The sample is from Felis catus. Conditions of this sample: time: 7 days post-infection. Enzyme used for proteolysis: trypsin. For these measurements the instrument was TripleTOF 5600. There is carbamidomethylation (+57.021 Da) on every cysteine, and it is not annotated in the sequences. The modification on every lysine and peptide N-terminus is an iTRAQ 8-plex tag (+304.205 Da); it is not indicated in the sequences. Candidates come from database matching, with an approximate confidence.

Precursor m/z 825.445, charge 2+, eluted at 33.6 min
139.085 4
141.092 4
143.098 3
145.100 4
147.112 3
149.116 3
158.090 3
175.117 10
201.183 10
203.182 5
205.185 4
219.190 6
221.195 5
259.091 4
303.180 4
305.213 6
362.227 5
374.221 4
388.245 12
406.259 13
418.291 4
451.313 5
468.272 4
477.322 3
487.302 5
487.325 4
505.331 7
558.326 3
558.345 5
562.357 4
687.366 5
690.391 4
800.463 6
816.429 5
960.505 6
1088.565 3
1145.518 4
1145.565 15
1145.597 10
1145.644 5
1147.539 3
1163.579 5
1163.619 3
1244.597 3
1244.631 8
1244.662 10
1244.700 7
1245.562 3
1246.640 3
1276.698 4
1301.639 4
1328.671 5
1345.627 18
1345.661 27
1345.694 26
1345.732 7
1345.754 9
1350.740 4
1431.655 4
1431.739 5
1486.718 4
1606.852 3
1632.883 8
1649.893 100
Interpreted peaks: y1+ at 175.117 | y2+ at 303.180 | y3+ at 374.221 | y4+ at 487.302 | y5+ at 558.345 | y6+ at 687.366 | y7+ at 800.463 | y8+ at 960.505 | y9+ at 1088.565 | y10+ at 1145.565 | y11+ at 1244.631 | b1+ at 406.259 | b2+ at 505.331 | b3+ at 562.357 | b8+ at 1163.619 | b9+ at 1276.698 | y1-NH3+ at 158.090 | b2-H2O+ at 487.325 | b8-H2O+ at 1145.597 | cleaved tag at 305.213
Hits:
1. TVGQCLEAIAQR, near certain
Modified residues: only the fixed ones
Chemical formula: C62[13C]7H120N21[15N]O22S
Matched intensity: 25%
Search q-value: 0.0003
Protein match: Medium-chain acyl-CoA ligase ACSF2, mitochondrial (ACSF2, A0ABI8ADC0)
Protein positions: 45-56
Observed mass: 1648.875 Da
Residues the ladder does not order: none